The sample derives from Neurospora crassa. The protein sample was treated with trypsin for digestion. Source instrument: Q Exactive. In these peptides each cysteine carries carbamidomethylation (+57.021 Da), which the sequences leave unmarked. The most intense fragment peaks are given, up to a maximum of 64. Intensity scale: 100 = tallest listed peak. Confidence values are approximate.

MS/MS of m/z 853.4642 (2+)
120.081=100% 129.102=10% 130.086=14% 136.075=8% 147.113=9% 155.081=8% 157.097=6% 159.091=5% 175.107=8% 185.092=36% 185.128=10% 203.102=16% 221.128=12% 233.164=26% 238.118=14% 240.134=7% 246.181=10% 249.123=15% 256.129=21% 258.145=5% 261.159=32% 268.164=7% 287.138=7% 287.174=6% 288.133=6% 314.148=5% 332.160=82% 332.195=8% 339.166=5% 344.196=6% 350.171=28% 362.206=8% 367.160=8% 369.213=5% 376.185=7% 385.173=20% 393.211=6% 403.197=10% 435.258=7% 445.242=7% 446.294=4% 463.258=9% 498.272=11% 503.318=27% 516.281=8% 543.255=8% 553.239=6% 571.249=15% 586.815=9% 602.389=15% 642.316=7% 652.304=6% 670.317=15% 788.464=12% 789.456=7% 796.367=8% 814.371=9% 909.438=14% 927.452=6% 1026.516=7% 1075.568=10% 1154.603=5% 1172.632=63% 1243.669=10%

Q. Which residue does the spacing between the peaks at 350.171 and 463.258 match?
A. A difference of 113.087 is observed; it matches leucine or isoleucine (L/I), residue mass 113.084.

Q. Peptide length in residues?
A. The peptide has 16 residues.

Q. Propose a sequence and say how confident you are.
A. TTFLAPGTEWVGSIVK
Match confidence: secure

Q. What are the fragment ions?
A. {"imm F": 120.08, "y1-H2O": 129.10, "y1-NH3": 130.09, "y1": 147.11, "int PG": 155.08, "int VG": 157.10, "imm W": 159.09, "a2": 175.11, "b2-H2O": 185.09, "int LA": 185.13, "b2": 203.10, "int TF-CO": 221.13, "int FL-CO": 233.16, "int PGT-H2O": 238.12, "int GSI-H2O": 240.13, "y2": 246.18, "int TF": 249.12, "int PGT": 256.13, "int GSI": 258.15, "int FL": 261.16, "b3-H2O": 332.16, "int FLA": 332.20, "int TFL-H2O": 344.20, "b3": 350.17, "int TFL": 362.21, "int PGTE": 385.17, "a4": 435.26, "b4-H2O": 445.24, "y4": 446.29, "b4": 463.26, "y5": 503.32, "b5-H2O": 516.28, "int PGTEW": 571.25, "y11^2+": 586.82, "y6": 602.39, "int PGTEWV": 670.32, "y7": 788.46, "y10": 1075.57, "y11-H2O": 1154.60, "y11": 1172.63, "y12": 1243.67}

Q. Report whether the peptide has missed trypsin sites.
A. Missed sites: 0.

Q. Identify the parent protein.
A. Glutamate pyruvate transaminase (ala, Q7RZ96), residues 541 to 556.

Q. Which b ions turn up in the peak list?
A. b2, b3 and b4.

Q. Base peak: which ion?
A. For m/z 120.081, the assignment is imm F: the immonium ion of phenylalanine.